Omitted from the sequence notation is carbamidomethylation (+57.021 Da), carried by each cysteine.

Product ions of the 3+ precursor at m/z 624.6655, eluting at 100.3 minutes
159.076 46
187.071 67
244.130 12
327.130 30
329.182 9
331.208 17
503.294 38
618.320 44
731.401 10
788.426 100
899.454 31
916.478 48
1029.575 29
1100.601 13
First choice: DAASVGVTAALQGIDTAGVR (0.90)
Modifications: none
Molecular formula: C78H134N24O29
Calculated mass: 1870.9749 Da
Bond coverage: 9 of 19
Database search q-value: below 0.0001
Order not shown by the fragments: D1-A2, A3-A9, T16-A17, G18-R20
Labelled peaks: 159.076 (a2), 187.071 (b2), 244.130 (int(SVG)), 327.130 (b4-H2O), 329.182 (int(AASV)), 331.208 (y3), 503.294 (y5), 618.320 (y6), 731.401 (y7), 788.426 (y8), 899.454 (y9-NH3), 916.478 (y9), 1029.575 (y10), 1100.601 (y11)

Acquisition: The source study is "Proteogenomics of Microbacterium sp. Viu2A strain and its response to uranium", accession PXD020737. In terms of species, the sample is from Microbacterium sp. Conditions of this sample: strain: Viu2A. Protein digestion was performed with trypsin. MS used: Q Exactive HF.